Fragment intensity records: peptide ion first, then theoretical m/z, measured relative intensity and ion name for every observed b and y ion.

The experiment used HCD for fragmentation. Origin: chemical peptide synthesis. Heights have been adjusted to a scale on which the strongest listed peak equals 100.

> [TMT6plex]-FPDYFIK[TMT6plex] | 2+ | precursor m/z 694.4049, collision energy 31
```text
376.28:30 (y1)
377.24:95 (b1)
474.29:1 (b2)
489.36:16 (y2)
506.29:4 (y6^2+)
589.32:47 (b3)
636.43:12 (y3)
752.38:7 (b4)
799.49:50 (y4)
899.45:11 (b5)
914.52:5 (y5)
1011.57:100 (y6)
```

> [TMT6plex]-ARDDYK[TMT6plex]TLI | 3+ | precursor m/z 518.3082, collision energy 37
```text
132.10:6 (y1)
229.16:5 (b2^2+)
245.19:7 (y2)
286.67:18 (b3^2+)
301.21:2 (b1)
344.18:100 (b4^2+)
425.72:4 (b5^2+)
457.31:1 (b2)
572.34:3 (b3)
604.35:5 (b6^2+)
626.86:1 (y8^2+)
654.87:4 (b7^2+)
687.36:6 (b4)
711.41:2 (b8^2+)
850.43:3 (b5)
866.55:19 (y5)
981.58:4 (y6)
1096.61:1 (y7)
```

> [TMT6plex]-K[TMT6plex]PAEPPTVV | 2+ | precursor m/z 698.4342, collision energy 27
```text
217.15:3 (y2)
415.26:3 (y4)
442.78:21 (b4^2+)
491.31:22 (b5^2+)
512.31:55 (y5)
539.84:5 (b6^2+)
587.43:17 (b1)
590.36:52 (b7^2+)
639.89:100 (b8^2+)
755.52:4 (b3)
809.44:7 (y8)
884.56:47 (b4)
981.61:2 (b5)
1179.71:2 (b7)
```

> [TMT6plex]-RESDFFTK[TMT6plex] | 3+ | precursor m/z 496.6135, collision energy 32
```text
193.64:1 (b1^2+)
239.17:2 (y2^2+)
258.16:3 (b2^2+)
301.68:2 (b3^2+)
312.70:1 (y3^2+)
359.19:100 (b4^2+)
376.28:14 (y1)
432.72:9 (b5^2+)
477.32:33 (y2)
506.26:9 (b6^2+)
556.78:3 (b7^2+)
624.39:14 (y3)
717.37:5 (b4)
771.46:31 (y4)
864.44:4 (b5)
973.52:1 (y6)
1011.51:2 (b6)
```

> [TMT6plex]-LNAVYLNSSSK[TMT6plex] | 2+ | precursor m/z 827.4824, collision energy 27
```text
343.25:73 (b1)
376.28:33 (y1)
457.30:44 (b2)
463.31:27 (y2)
528.33:71 (b3)
550.34:23 (y3)
627.40:100 (b4)
637.37:34 (y4)
751.41:58 (y5)
790.47:53 (b5)
864.50:46 (y6)
903.55:28 (b6)
1017.59:14 (b7)
1027.56:68 (y7)
1126.63:20 (y8)
1191.66:5 (b9)
1197.67:13 (y9)
1278.69:5 (b10)
1311.71:27 (y10)
```

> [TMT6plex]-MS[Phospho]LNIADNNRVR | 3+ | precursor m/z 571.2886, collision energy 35
```text
175.12:38 (y1)
215.65:1 (y3^2+)
272.67:3 (y4^2+)
274.19:8 (y2)
329.69:100 (y5^2+)
361.21:10 (b1)
387.20:5 (y6^2+)
422.72:9 (y7^2+)
430.29:3 (y3)
479.26:9 (y8^2+)
528.21:3 (b2)
536.29:6 (y9^2+)
592.83:20 (y10^2+)
658.37:15 (y5)
755.34:16 (b4)
773.40:5 (y6)
844.44:5 (y7)
957.52:4 (y8)
1054.48:3 (b7)
```

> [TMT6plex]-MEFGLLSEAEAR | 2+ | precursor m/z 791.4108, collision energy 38
```text
175.12:55 (y1)
246.16:100 (y2)
361.21:38 (b1)
375.20:3 (y3)
446.24:37 (y4)
490.25:48 (b2)
575.28:4 (y5)
637.32:20 (b3)
662.31:14 (y6)
694.34:38 (b4)
775.39:13 (y7)
807.43:64 (b5)
888.48:6 (y8)
920.51:32 (b6)
945.50:25 (y9)
1007.54:13 (b7)
1092.57:31 (y10)
1136.59:19 (b8)
1207.62:12 (b9)
1221.61:23 (y11)
1336.67:13 (b10)
```

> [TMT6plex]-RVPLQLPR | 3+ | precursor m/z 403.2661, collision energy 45
```text
136.59:3 (y2^2+)
175.12:100 (y1)
193.64:93 (b1^2+)
243.17:10 (b2^2+)
272.17:77 (y2)
291.70:21 (b3^2+)
348.24:23 (b4^2+)
362.23:1 (y6^2+)
385.26:26 (y3)
386.27:27 (b1)
412.27:27 (b5^2+)
485.34:4 (b2)
513.31:41 (y4)
582.39:4 (b3)
626.40:23 (y5)
695.48:14 (b4)
723.45:33 (y6)
822.52:7 (y7)
823.54:10 (b5)
```

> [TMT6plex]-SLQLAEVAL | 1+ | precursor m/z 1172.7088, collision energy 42
```text
203.14:1 (y2)
317.20:72 (b1)
430.29:57 (b2)
558.34:100 (b3)
671.43:36 (b4)
742.47:26 (b5)
871.51:13 (b6)
```

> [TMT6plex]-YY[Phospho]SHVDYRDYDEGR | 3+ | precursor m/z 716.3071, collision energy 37
```text
175.12:13 (y1)
232.14:31 (y2)
361.18:44 (y3)
393.23:5 (b1)
430.68:12 (b4^2+)
455.70:2 (y7^2+)
476.21:3 (y4)
480.21:2 (b5^2+)
537.24:100 (y8^2+)
537.73:50 (b6^2+)
594.75:5 (y9^2+)
636.26:4 (b2)
639.27:11 (y5)
697.31:3 (b8^2+)
712.81:2 (y11^2+)
723.30:5 (b3)
754.30:9 (y6)
754.82:4 (b9^2+)
756.33:2 (y12^2+)
836.36:1 (b10^2+)
860.35:6 (b4)
877.84:1 (y13^2+)
893.87:12 (b11^2+)
958.39:2 (b12^2+)
959.42:4 (b5)
986.90:3 (b13^2+)
1073.46:3 (y8)
1074.45:19 (b6)
```

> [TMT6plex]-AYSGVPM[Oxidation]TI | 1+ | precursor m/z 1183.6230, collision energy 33
```text
233.15:2 (y2)
301.21:12 (b1)
380.18:1 (y3)
464.27:14 (b2)
477.24:17 (y4)
551.30:13 (b3)
608.32:67 (b4)
707.39:100 (b5)
804.45:2 (b6)
951.48:2 (b7)
1052.53:1 (b8)
```

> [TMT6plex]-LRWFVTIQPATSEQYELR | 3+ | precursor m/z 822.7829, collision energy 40
```text
175.12:48 (y1)
250.18:6 (b2^2+)
288.20:33 (y2)
343.22:3 (b3^2+)
343.25:17 (b1)
416.76:17 (b4^2+)
417.25:8 (y3)
466.29:15 (b5^2+)
499.36:9 (b2)
516.81:51 (b6^2+)
573.36:18 (b7^2+)
580.31:8 (y4)
637.38:40 (b8^2+)
685.43:3 (b3)
685.91:2 (b9^2+)
708.37:21 (y5)
721.43:4 (b10^2+)
771.95:2 (b11^2+)
815.47:24 (b12^2+)
832.50:10 (b4)
837.41:11 (y6)
924.44:25 (y7)
931.57:12 (b5)
1025.49:34 (y8)
1032.62:31 (b6)
1096.53:28 (y9)
1145.70:15 (b7)
1193.58:100 (y10)
1273.76:16 (b8)
1321.64:9 (y11)
1434.72:3 (y12)
1535.77:3 (y13)
```